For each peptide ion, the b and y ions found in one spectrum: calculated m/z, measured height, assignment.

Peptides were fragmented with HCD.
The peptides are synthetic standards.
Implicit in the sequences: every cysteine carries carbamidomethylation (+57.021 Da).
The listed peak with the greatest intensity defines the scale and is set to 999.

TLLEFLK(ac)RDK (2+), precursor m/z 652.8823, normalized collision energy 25
    147.11	150 y1
    215.14	450 b2
    262.14	70 y2
    328.22	180 b3
    418.24	100 y3
    424.75	40 y6++
    457.27	180 b4
    489.27	200 y7++
    545.82	999 y8++
    579.83	40 b9++
    588.35	230 y4
    602.36	200 y9++
    604.33	90 b5
    701.43	240 y5
    848.50	430 y6
    977.54	400 y7
    1043.62	80 b8
    1090.63	400 y8
    1158.65	230 b9

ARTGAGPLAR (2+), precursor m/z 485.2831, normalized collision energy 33
    175.12	809 y1
    228.15	190 b2
    229.13	190 b5++
    246.16	100 y2
    257.64	30 b6++
    292.68	20 y6++
    306.17	250 b7++
    329.19	40 b3
    362.71	80 b8++
    371.71	40 y8++
    386.21	20 b4
    398.23	40 b9++
    449.76	80 y9++
    456.29	120 y4
    457.25	60 b5
    513.31	300 y5
    514.27	480 b6
    584.35	120 y6
    611.33	20 b7
    641.37	490 y7
    724.41	470 b8
    742.42	999 y8
    795.45	290 b9

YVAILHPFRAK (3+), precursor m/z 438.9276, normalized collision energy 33
    147.11	57 y1
    263.14	92 b2
    309.69	69 y5++
    334.18	23 b3
    374.25	23 y3
    378.22	218 y6++
    434.76	57 y7++
    491.30	57 y8++
    521.32	46 y4
    526.82	287 y9++
    576.36	80 y10++
    584.83	11 b10++
    618.37	999 y5
    755.43	253 y6
    868.52	115 y7

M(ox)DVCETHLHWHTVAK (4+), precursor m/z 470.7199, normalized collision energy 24
    147.11	110 y1
    209.64	30 y4++
    218.15	90 y2
    263.07	150 b2
    278.17	90 y5++
    317.22	40 y3
    362.14	110 b3
    371.21	130 y6++
    376.87	60 y9+++
    410.56	410 y10+++
    418.27	200 y4
    439.74	80 y7++
    445.16	30 b7++
    453.57	110 y11+++
    488.20	30 b11+++
    496.28	140 y8++
    506.91	999 y12+++
    521.89	30 b12+++
    522.17	20 b4
    539.94	480 y13+++
    554.91	30 b13+++
    555.32	110 y5
    564.81	150 y9++
    570.23	30 b9++
    578.28	340 y14+++
    615.33	130 y10++
    651.21	30 b5
    679.85	160 y11++
    741.40	50 y6
    759.87	370 y12++
    878.46	10 y7

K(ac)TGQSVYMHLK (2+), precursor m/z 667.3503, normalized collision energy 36
    147.11	380 y1
    260.20	340 y2
    272.16	829 b2
    329.18	240 b3
    397.26	999 y3
    457.24	70 b4
    528.30	340 y4
    691.36	779 y5
    790.43	300 y6
    877.46	509 y7
    1062.54	839 y9
    1163.59	490 y10